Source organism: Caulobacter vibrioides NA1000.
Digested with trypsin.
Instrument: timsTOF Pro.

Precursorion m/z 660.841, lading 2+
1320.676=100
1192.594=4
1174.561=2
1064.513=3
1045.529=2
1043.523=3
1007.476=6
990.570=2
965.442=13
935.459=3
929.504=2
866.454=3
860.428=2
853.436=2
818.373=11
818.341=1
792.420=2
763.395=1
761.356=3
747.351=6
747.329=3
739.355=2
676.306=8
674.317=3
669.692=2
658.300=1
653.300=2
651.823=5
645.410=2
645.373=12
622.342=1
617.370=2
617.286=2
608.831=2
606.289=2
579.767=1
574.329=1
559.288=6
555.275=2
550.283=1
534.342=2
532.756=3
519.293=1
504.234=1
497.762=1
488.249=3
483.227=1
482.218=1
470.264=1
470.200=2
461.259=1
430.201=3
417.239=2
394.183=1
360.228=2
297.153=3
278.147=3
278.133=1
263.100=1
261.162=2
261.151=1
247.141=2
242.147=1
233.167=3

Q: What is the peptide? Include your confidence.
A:
* KGQFLAPWDMK | 0.99

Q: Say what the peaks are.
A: y(2)+ (278.15), b(3)-NH3+ (297.15), b(4)+ (461.26), b(5)+ (574.33), a(6)+ (617.37), b(6)+ (645.37), p-H2O++ (651.82), y(5)-H2O+ (658.30), y(5)+ (676.31), y(6)+ (747.35), y(7)+ (860.43), y(8)+ (1007.48), b(9)+ (1043.52), b(10)+ (1174.56), y(10)+ (1192.59), p+ (1320.68)

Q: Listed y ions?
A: y2, y5, y6, y7, y8 and y10.

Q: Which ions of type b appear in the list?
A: b4, b5, b6, b9 and b10.

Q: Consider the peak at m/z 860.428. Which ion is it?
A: The ion y(7)+ gives the peak at m/z 860.428; it corresponds to the last 7 residues (LAPWDMK), charge 1+.

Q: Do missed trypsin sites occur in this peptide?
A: Count: 1. Location: after K1.